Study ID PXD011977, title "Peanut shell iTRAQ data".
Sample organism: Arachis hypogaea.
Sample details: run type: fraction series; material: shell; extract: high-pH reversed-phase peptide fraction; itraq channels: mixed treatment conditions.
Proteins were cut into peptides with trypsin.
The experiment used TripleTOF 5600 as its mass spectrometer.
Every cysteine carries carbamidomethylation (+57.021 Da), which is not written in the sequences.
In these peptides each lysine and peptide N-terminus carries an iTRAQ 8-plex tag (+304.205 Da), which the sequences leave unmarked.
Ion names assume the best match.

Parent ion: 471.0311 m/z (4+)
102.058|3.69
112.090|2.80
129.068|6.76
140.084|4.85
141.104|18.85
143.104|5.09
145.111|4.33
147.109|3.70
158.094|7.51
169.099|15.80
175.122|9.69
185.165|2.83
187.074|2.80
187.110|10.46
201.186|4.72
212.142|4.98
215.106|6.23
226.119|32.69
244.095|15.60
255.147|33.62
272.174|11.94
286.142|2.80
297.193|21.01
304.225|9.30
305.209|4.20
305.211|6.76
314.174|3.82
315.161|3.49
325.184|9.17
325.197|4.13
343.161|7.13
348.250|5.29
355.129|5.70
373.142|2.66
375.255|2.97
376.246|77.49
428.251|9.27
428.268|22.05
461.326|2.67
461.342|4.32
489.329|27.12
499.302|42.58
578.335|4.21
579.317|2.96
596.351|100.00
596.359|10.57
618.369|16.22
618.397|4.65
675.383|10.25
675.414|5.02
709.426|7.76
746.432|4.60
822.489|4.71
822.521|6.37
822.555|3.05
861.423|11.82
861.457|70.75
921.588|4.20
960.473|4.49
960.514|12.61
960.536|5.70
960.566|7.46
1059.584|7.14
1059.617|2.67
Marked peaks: y1+ at 175.12; y2+ at 272.17; y4+ at 428.27; y5+ at 499.30; y6+ at 596.35; y7+ at 709.43; y8+ at 822.52; y9+ at 921.59; b1+ at 376.25; b2+ at 489.33; b3+ at 618.37; b5+ at 746.43; b6+ at 861.46; b7+ at 960.54; b8+ at 1059.58; y1-NH3+ at 158.09; y2-NH3+ at 255.15; y6-NH3+ at 579.32; a1+ at 348.25; a2+ at 461.34; int. PA at 169.10; int. PAG at 226.12; int. GAD at 244.10; int. ADV at 286.14; int. GADV at 343.16; cleaved tag at 305.21
Potential peptides: {"ALEGADVVIIPAGVPR": "99%"}
PTMs: only the fixed ones; Molecular formula: C78[13C]7H145N22[15N]O24; Theoretical neutral mass: 1880.1038 Da; Precursor mass error: -4.5 ppm; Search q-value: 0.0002; Observed mass: 1880.095 Da; Stretches of unproven order: G4-A5, G13-V14